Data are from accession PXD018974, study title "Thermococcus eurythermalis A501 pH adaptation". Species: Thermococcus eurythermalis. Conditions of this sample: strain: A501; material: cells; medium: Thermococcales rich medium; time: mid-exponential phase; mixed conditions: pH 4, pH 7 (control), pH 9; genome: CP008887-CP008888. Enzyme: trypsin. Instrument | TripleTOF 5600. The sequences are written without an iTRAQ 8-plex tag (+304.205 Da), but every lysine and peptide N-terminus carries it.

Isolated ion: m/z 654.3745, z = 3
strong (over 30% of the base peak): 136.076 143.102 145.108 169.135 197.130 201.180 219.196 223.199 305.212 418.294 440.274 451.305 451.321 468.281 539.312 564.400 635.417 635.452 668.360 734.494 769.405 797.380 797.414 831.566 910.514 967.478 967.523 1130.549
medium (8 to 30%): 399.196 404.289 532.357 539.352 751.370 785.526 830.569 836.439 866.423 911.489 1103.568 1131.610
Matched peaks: y1 451.321 | y2 564.400 | y3 635.452 | y4 734.494 | y5 831.566 | b1 468.281 | b2 539.312 | b3 668.360 | b4 797.414 | b5 910.514 | b6 967.523 | b7 1130.549 | a1 440.274 | a4 769.405 | internal-PV-CO 169.135 | internal-PV 197.130 | immonium Y 136.076 | cleaved tag 305.212
Proposed peptide: YAEEIGYPVALK, very high
Precursor error: -5.8 ppm
Bond coverage: 11 of 11
Protein: acetate--CoA ligase (ADP-forming) (TEU_11165, A0A097QWM3)
Protein positions: 51-62
Order not shown by the fragments: none